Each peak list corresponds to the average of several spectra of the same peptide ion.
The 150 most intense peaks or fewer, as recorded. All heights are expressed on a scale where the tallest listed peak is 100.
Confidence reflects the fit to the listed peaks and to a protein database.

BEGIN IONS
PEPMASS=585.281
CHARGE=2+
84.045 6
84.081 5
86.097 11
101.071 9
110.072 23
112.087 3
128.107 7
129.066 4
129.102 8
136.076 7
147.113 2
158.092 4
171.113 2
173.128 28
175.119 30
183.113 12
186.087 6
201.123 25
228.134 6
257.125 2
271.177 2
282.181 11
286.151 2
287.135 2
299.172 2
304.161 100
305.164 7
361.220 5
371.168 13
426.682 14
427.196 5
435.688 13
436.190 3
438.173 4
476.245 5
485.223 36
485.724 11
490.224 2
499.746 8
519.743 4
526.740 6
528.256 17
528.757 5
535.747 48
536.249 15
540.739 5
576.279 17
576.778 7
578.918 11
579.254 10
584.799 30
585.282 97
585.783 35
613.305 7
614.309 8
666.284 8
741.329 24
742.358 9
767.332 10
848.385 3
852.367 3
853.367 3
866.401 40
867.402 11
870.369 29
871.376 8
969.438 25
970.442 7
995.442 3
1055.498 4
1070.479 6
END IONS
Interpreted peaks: y1 +R (175.119); y2 +E (304.161); y4 +AD (490.224); y6 +GH[Carbamidomethyl] (741.329); y6 2+ (371.168); y7 +E (870.369); y7 2+ (435.688); y8 +V (969.438); y8 2+ (485.223); y9 +T (1070.479); y9 2+ (535.747); b2 +VT (201.123); b8 (866.401); b9 +E (995.442); y1-NH3 (158.092); y2-H2O (286.151); y2-NH3 (287.135); y7-H2O (852.367); y7-H2O 2+ (426.682); y9-H2O 2+ (526.740); b2-H2O (183.113); b3-H2O (282.181); b8-H2O (848.385); a2 (173.128); prec-H2O 2+ (576.279); prec 2+ (585.282); int GH[Carbamidomethyl]AD (438.173); imm. E-H2O (84.045); imm. H (110.072); imm. R-NH3 (112.087); y2 iso1 (305.164); y7 2+ iso1 (436.190); y8 2+ iso1 (485.724); y9 2+ iso1 (536.249); prec-H2O 2+ iso1 (576.778); prec 2+ iso1 (585.783); y7-H2O iso1 (853.367); b8 iso1 (867.402); y7 iso1 (871.376); y8 iso1 (970.442)
Leading candidate: VTVEGH[Carbamidomethyl]ADER
Assignment confidence: 0.98
Other possibilities: none found
Mods: carbamidomethylation on H6
Bond coverage: 7 of 9
From protein: Peptidoglycan-associated lipoprotein (pal, P0A912)
Position in protein: 103-112
Species: Escherichia coli

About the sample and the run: The sample analysed here came from Escherichia coli. The experiment used HCD for fragmentation.